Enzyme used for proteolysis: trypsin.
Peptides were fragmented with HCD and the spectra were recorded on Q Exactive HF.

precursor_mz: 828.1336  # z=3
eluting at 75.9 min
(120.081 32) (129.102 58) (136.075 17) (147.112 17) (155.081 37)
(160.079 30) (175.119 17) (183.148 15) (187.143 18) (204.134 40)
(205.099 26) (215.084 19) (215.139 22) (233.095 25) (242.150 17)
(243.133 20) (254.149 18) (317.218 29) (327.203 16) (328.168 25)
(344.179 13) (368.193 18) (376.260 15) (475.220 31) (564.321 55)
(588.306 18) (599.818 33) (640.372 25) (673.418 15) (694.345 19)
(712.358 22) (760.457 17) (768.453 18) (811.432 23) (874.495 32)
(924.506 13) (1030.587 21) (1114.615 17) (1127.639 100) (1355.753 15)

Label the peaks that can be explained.
147.11,y1
204.13,y2
317.22,y3
673.42,y7
760.46,y8
874.50,y9
1030.59,y11
1127.64,y12
564.32,y12(2+)
233.10,b2
475.22,b4
588.31,b5
1114.62,b10
1355.75,b12
129.10,y1-H2O
215.08,b2-H2O
328.17,b3-H2O
205.10,a2
155.08,internal PG
187.14,internal TL-CO
215.14,internal TL
242.15,internal LQ
243.13,internal LE
254.15,internal PGV
344.18,internal TLE
368.19,internal PGVN

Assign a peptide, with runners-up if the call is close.
MTLELKPLSTLQPGVNSGTVVLGK 99%

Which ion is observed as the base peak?
m/z 1127.639, ion y12, the last 12 residues (PGVNSGTVVLGK), charge 1+.

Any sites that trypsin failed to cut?
Missed cleavages: none.